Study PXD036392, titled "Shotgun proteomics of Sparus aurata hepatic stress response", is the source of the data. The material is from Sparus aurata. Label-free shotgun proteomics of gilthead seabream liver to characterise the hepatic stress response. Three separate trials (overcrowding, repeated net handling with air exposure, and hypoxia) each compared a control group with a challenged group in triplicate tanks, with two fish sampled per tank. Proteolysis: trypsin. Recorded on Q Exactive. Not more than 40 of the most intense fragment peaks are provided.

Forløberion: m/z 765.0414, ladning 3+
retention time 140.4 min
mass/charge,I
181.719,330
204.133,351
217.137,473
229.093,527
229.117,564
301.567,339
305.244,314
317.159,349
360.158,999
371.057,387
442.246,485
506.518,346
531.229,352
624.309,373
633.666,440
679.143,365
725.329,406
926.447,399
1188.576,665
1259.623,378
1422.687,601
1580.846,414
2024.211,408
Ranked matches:
1. LDMLVNNAYAGVHAVFENMGK (90%)
Mods: none
Molecular formula: C101H157N27O30S2
Calculated monoisotopic mass: 2292.1031 Da
Mass error: -0.3 ppm
Cleavages seen: 7 of 20
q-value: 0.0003
From protein: Dehydrogenase/reductase (SDR family) member 1 (DHRS1, A0A671XF69)
Order taken from the database: L1-D2, L4-A8, G11-V15, F16-M19, G20-K21
Annotation: {"204.133": "y2", "725.329": "y6", "1188.576": "y11", "1259.623": "y12", "1422.687": "y13", "229.117": "b2", "360.158": "b3"}